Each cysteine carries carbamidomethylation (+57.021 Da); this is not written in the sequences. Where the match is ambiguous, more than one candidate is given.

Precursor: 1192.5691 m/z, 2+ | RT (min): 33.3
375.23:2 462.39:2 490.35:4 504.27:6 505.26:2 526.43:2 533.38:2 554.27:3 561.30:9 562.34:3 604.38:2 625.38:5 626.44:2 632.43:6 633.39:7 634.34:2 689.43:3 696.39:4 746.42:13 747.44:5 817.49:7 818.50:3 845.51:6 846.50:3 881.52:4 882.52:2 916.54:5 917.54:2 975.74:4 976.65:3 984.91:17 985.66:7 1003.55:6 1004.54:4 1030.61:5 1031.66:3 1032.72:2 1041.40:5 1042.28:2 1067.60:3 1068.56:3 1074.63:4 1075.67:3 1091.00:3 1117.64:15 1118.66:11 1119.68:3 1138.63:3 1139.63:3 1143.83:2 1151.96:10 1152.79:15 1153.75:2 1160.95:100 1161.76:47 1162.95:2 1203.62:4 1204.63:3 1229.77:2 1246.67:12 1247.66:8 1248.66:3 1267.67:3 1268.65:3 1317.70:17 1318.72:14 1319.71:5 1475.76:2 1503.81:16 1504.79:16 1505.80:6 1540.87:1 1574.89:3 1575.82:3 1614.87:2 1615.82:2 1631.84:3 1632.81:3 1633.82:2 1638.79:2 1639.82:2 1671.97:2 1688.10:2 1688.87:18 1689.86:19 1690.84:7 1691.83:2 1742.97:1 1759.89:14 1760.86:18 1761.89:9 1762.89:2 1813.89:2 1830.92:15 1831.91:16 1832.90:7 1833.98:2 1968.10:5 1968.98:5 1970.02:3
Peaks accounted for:
- 1689.86: y15 iso1
- 1688.87: y15
- 1760.86: y16 iso1
- 1317.70: y12
- 984.91: y18²⁺
- 1831.91: y17 iso1
- 1504.79: y13 iso1
- 1503.81: y13
- 1117.64: y10
- 1830.92: y17
- 1759.89: y16
- 1318.72: y12 iso1
- 746.42: y6
- 1246.67: y11
- 1118.66: y10 iso1
- 1247.66: y11 iso1
- 633.39: y5
- 845.51: y7
- 504.27: y4
- 1968.98: y18 iso1
- 747.44: y6 iso1
- 1030.61: y9
- 625.38: b6
- 916.54: y8
- 1968.10: y18
- 696.39: b7
- 881.52: b9
- 1267.67: b12
- 1138.63: b11
- 554.27: b5
- 1632.81: y14 iso1
- 1067.60: b10
- 1031.66: y9 iso1
- 1631.84: y14
- 1268.65: b12 iso1
- 846.50: y7 iso1
- 1139.63: b11 iso1
- 1639.82: b16 iso1
- 1615.82: y14-NH3 iso1
- 1638.79: b16
- 917.54: y8 iso1
- 375.23: y3
- 634.34: y5 iso1
- 882.52: b9 iso1
- 1614.87: y14-NH3
- 505.26: y4 iso1
- 1813.89: y17-NH3
- 626.44: b6 iso1
Candidate peptides:
1. GM(+15.99)VLHAAGQWAESNAVLEEAER (confidence 0.99)
Modified residues: oxidation on M2
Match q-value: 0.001
Order not fixed by the main ion series: G1-L4, A20-R22

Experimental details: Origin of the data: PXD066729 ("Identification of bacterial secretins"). Sample conditions: organism: Microcoleus autumnalis (Phormidium autumnale); material: cell envelope. The protein sample was treated with trypsin for digestion. Instrument: LTQ Orbitrap Elite (fragmentation by CID). MS2 resolution: low (0.5 m/z tolerance).